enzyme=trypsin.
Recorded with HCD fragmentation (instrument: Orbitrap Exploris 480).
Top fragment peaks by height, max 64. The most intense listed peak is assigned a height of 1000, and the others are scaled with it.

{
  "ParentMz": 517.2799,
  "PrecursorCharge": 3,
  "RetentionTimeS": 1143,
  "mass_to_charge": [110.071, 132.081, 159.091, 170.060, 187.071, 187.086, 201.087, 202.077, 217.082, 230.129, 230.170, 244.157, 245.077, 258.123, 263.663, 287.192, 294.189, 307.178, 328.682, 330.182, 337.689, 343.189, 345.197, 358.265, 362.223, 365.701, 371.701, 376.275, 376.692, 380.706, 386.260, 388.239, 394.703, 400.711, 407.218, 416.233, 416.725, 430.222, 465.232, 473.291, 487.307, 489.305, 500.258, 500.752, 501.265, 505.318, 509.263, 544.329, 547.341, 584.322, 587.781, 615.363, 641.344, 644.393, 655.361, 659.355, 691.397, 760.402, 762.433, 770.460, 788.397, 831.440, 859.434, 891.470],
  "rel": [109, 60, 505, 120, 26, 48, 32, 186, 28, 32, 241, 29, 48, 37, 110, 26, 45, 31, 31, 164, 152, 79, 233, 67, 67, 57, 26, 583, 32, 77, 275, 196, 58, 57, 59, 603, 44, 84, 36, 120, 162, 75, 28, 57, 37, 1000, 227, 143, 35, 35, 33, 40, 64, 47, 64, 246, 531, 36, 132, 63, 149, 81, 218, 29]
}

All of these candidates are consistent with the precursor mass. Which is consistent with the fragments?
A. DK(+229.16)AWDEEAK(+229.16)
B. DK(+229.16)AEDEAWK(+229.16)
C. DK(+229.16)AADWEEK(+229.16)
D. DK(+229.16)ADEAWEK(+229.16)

Result: D, DK(+229.16)ADEAWEK(+229.16).

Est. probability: 0.98
Peak assignments: imm. W 159.091, internal AD 187.071, internal EA 201.087, internal DE-CO 217.082, internal AW-CO 230.129, intact tag 230.170, y2-H2O 2+ 244.157, internal DE 245.077, internal AW 258.123, b3-H2O 2+ 263.663, b4 2+ 330.182, y3-NH3 2+ 337.689, y1-H2O 358.265, y1 376.275, b5 2+ 394.703, b6 2+ 430.222, b2 473.291, y2-H2O 487.307, y2 505.318, b3 544.329, b8 2+ 587.781, b4-H2O 641.344, b4 659.355, y3 691.397, a5 760.402, y4 762.433, b5 788.397, a6 831.440, b6 859.434, y5 891.470